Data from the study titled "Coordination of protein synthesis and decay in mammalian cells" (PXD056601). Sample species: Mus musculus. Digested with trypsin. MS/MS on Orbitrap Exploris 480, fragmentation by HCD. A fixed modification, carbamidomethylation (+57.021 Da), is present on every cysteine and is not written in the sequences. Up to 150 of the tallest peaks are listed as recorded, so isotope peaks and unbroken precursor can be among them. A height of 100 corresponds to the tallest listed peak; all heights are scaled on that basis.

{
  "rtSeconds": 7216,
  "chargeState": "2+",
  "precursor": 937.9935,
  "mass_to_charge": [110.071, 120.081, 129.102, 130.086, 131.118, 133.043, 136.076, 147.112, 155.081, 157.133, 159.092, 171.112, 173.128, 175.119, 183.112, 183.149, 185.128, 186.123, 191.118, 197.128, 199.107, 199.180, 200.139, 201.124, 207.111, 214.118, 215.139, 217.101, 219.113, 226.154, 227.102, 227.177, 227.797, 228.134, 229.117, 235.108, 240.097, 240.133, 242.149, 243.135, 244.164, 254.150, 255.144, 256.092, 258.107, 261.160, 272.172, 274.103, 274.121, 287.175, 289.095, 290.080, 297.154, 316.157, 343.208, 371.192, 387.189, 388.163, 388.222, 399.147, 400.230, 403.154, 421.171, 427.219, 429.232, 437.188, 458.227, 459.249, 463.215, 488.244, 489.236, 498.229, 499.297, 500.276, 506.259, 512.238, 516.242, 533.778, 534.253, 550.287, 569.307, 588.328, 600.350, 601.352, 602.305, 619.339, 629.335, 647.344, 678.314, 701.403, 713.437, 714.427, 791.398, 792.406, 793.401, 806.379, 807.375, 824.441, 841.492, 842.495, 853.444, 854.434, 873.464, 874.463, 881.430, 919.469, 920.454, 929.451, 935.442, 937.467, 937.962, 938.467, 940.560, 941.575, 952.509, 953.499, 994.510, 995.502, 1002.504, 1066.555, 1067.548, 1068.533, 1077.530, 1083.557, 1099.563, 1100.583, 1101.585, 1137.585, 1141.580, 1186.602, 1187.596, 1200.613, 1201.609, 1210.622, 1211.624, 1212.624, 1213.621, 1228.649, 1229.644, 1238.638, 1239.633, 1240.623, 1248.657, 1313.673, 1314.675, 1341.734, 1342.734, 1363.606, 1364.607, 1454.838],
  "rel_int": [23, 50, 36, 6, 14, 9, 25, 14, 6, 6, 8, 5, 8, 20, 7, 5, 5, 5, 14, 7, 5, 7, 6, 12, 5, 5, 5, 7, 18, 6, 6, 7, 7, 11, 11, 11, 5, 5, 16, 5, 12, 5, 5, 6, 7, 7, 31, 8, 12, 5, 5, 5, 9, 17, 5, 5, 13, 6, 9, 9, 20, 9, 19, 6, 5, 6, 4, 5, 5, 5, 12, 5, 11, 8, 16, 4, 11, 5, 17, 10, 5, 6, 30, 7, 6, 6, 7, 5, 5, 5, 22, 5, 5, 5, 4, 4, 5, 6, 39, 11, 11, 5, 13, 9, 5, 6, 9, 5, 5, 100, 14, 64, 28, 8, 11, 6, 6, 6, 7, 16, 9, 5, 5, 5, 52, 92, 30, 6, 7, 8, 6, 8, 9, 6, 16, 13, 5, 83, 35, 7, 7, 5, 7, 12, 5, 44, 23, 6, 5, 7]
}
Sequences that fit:
  FASDLLQCVQLTVQPR - 0.99
Modifications: only the fixed ones | Formula: C82H135N23O25S | Monoisotopic mass: 1873.9720 Da | Intensity explained: 49% | Backbone bonds with an ion: 13 of 15 | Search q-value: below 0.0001 | Protein: Plexin-A1 (Plxna1, P70206) | Position in protein: 554-569 | Species: Mus musculus | Residues the ladder does not order: F1-A2, S3-D4
Interpreted peaks: imm. F = 120.081, imm. C(cam) = 133.043, internal TV-CO = 173.128, y(1) = 175.119, internal TV-H2O = 183.112, a(2) = 191.118, internal LT-H2O = 197.128, internal LL-CO = 199.180, internal VQ-CO = 200.139, internal TV = 201.124, internal LT = 215.139, b(2) = 219.113, internal LL = 227.177, internal VQ = 228.134, internal DL = 229.117, internal LQ = 242.149, y(2)-NH3 = 255.144, internal ASD-H2O = 256.092, y(2) = 272.172, internal ASD = 274.103, internal QC = 289.095, internal ASDL = 387.189, internal QCV = 388.163, y(3) = 400.230, b(4)-H2O = 403.154, b(4) = 421.171, internal SDLL = 429.232, y(4) = 499.297, a(5) = 506.259, b(5)-H2O = 516.242, b(5) = 534.253, y(5) = 600.350, y(5) isotope = 601.352, b(6)-H2O = 629.335, b(6) = 647.344, y(6) = 713.437, y(7) = 841.492, y(7) isotope = 842.495, b(8) = 935.442, y(8) = 940.560, y(9)-NH3 = 1083.557, y(9) = 1100.583, y(9) isotope = 1101.585, y(10)-H2O = 1210.622, y(10)-NH3 = 1211.624, y(10)-NH3 isotope = 1212.624, y(10)-NH3 2nd isotope = 1213.621, y(10) = 1228.649, y(10) isotope = 1229.644, y(11) = 1341.734, y(11) isotope = 1342.734, y(12) = 1454.838